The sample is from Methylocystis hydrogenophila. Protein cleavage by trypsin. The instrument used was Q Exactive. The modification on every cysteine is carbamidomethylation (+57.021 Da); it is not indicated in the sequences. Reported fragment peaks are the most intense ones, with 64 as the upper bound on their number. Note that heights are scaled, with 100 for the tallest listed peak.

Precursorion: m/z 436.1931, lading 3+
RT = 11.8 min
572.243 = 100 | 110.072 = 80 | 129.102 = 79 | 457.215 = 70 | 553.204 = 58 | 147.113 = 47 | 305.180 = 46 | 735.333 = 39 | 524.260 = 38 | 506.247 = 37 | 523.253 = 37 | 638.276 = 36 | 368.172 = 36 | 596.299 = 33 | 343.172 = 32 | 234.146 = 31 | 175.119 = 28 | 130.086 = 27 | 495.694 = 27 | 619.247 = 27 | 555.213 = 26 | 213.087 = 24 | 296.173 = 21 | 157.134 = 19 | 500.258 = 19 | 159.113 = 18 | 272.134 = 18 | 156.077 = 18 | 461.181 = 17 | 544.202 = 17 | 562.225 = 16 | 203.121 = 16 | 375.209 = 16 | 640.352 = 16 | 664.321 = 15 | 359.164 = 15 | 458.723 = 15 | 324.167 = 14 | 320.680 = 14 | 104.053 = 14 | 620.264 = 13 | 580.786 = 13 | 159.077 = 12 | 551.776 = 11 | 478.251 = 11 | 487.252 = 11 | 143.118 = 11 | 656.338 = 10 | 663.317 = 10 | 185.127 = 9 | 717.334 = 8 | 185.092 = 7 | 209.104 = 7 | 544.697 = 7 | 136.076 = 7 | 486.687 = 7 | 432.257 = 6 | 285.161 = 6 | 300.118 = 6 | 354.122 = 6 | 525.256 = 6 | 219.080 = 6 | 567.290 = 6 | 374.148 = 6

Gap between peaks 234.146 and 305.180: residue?
Observed 71.034, residue mass 71.037, matched to alanine (A).

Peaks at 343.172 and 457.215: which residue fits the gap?
The peaks are 114.043 apart, matching asparagine (N) with residue mass 114.043.

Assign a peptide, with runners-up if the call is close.
RDANDPDSMASK (confidence 99%)

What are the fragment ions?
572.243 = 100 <b5> | 110.072 = 80 <?> | 129.102 = 79 <y1-H2O> | 457.215 = 70 <b4> | 553.204 = 58 <?> | 147.113 = 47 <y1> | 305.180 = 46 <y3> | 735.333 = 39 <y7> | 524.260 = 38 <?> | 506.247 = 37 <?> | 523.253 = 37 <y5> | 638.276 = 36 <y6> | 368.172 = 36 <y7++> | 596.299 = 33 <?> | 343.172 = 32 <b3> | 234.146 = 31 <y2> | 175.119 = 28 <?> | 130.086 = 27 <y1-NH3> | 495.694 = 27 <?> | 619.247 = 27 <?> | 555.213 = 26 <b5-NH3> | 213.087 = 24 <internal-DP> | 296.173 = 21 <?> | 157.134 = 19 <?> | 500.258 = 19 <?> | 159.113 = 18 <?> | 272.134 = 18 <b2> | 156.077 = 18 <?> | 461.181 = 17 <?> | 544.202 = 17 <?> | 562.225 = 16 <?> | 203.121 = 16 <?> | 375.209 = 16 <?> | 640.352 = 16 <?> | 664.321 = 15 <?> | 359.164 = 15 <y7-H2O++> | 458.723 = 15 <?> | 324.167 = 14 <?> | 320.680 = 14 <?> | 104.053 = 14 <imm. M> | 620.264 = 13 <y6-H2O> | 580.786 = 13 <?> | 159.077 = 12 <internal-AS> | 551.776 = 11 <?> | 478.251 = 11 <?> | 487.252 = 11 <?> | 143.118 = 11 <?> | 656.338 = 10 <?> | 663.317 = 10 <?> | 185.127 = 9 <?> | 717.334 = 8 <?> | 185.092 = 7 <internal-DP-CO> | 209.104 = 7 <?> | 544.697 = 7 <?> | 136.076 = 7 <?> | 486.687 = 7 <?> | 432.257 = 6 <?> | 285.161 = 6 <?> | 300.118 = 6 <internal-PDS> | 354.122 = 6 <?> | 525.256 = 6 <?> | 219.080 = 6 <internal-SM> | 567.290 = 6 <?> | 374.148 = 6 <?>

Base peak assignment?
m/z 572.243 is due to b5, that is, the first 5 residues (RDAND), charge 1+.

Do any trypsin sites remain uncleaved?
1 in total, after R1.